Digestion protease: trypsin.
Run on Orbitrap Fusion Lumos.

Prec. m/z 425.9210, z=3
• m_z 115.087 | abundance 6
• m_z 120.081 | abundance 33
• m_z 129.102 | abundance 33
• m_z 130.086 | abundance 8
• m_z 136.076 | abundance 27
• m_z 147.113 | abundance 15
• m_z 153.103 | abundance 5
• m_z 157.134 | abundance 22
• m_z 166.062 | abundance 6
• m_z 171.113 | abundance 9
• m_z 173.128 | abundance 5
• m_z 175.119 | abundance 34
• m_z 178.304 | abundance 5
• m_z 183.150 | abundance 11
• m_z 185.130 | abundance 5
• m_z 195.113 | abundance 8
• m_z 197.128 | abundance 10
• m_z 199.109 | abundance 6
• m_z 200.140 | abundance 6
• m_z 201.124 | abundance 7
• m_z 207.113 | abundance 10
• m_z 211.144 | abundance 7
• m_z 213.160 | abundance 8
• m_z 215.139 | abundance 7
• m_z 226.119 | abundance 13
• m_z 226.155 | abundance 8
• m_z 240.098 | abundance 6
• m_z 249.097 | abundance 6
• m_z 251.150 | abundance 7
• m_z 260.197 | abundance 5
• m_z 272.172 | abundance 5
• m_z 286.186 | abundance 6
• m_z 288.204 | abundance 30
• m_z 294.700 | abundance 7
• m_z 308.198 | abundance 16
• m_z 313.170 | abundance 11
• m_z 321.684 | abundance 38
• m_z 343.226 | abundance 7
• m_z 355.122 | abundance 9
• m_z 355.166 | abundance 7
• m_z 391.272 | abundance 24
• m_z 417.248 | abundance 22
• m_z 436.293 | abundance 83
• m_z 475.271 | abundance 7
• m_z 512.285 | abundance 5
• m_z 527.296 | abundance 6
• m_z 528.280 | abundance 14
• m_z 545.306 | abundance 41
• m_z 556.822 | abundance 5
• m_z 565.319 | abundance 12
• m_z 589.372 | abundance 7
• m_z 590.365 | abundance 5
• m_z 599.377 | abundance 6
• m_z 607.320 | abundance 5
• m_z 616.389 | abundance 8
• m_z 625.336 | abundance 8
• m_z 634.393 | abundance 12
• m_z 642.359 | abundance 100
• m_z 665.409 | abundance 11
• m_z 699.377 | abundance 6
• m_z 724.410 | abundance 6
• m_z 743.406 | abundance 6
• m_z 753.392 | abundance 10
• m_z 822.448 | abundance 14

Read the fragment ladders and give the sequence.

Precursor m/z 425.9210, charge 3+, neutral mass 1274.741 Da.

y ions: C-terminus first, starting mass water plus a proton (19.018):
y1 175.119: +156.101 = R
y2 288.204: +113.085 = L/I
y3 417.248: +129.044 = E
y4 545.306: +128.058 = Q
y5 642.359: +97.053 = P
y6 743.406: +101.047 = T
From the final y ion to the whole peptide (MH+): 532.34 = a gap, not read here

b series, N-terminal residue first, counted from a proton (1.007):
b2 226.155: +225.148 = possibly K + P (order not shown)
b4 436.293: +210.138 = possibly L/I + P (order not shown)
b6 634.393: +198.100 = possibly P + T (order not shown)

Given the precursor mass, the b ion at 436.293 and the y ion at 743.406 break bonds that are 97.06 apart: P

That gives [225.148][210.138]PTPQELR; these steps do not settle the rest. I and L are not distinguished.

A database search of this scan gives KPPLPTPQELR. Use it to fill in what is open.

225.148 Da is KP, whose residues add up to 225.148.
210.138 Da is PL, whose residues add up to 210.137.
Its calculated mass is 1274.735 Da, and the precursor gives 1274.741.

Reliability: high, 99%
Peaks accounted for:
ion	m/z
b3-H2O²⁺	153.103
int(PT-CO)	171.113
y1	175.119
int(PL-CO)	183.150
int(PP)	195.113
int(PT)	199.109
int(PL)	211.144
int(PQ)	226.119
b2	226.155
y2	288.204
int(PPL)	308.198
y5-NH3²⁺	313.170
y5²⁺	321.684
y3	417.248
b4	436.293
y4-H2O	527.296
y4-NH3	528.280
y4	545.306
y10-H2O²⁺	565.319
b6-H2O	616.389
y5-NH3	625.336
b6	634.393
y5	642.359
y6	743.406
y7-H2O	822.448